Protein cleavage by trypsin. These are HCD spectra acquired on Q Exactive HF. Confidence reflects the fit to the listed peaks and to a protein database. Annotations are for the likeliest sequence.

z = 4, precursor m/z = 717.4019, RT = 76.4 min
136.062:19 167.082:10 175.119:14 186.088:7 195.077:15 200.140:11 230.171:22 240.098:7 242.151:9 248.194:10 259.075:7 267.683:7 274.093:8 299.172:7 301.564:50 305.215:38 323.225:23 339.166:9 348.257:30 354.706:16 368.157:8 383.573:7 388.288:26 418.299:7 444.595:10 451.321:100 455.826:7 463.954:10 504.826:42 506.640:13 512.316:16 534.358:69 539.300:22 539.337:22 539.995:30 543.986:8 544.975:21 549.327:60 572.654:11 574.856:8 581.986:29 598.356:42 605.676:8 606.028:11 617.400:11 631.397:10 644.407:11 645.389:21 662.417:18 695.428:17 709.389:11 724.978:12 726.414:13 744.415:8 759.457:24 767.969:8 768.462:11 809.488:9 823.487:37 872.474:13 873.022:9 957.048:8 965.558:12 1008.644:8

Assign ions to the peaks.
299.172 [QVA internal] | 305.215 [whole tag] | 451.321 [y1+] | 504.826 [b3++] | 534.358 [y2-CH4SO+] | 539.300 [b8+++] | 539.337 [b4-H3PO4++] | 574.856 [b5-H3PO4++] | 581.986 [b9+++] | 598.356 [y2+] | 631.397 [b6-H3PO4++] | 662.417 [y3-CH4SO+] | 695.428 [b7-H3PO4++] | 709.389 [y3-NH3+] | 726.414 [y3+] | 744.415 [b7++] | 759.457 [b8-H3PO4++] | 823.487 [b9-H3PO4++] | 872.474 [b9++] | 873.022 [b10-H3PO4++] | 965.558 [b12-H3PO4++] | 1008.644 [b3+]

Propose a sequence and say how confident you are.
(+304.21)-RK(+304.21)DS(+79.97)AIQQQVANLQM(+15.99)K(+304.21)
Estimated probability: 0.99

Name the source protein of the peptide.
Cytoplasmic dynein 1 heavy chain 1 (Dync1h1, Q9JHU4), residues 1225 to 1240.

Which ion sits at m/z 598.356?
The signal at m/z 598.356 is annotated y2+: the last 2 residues (MK), charge 1+.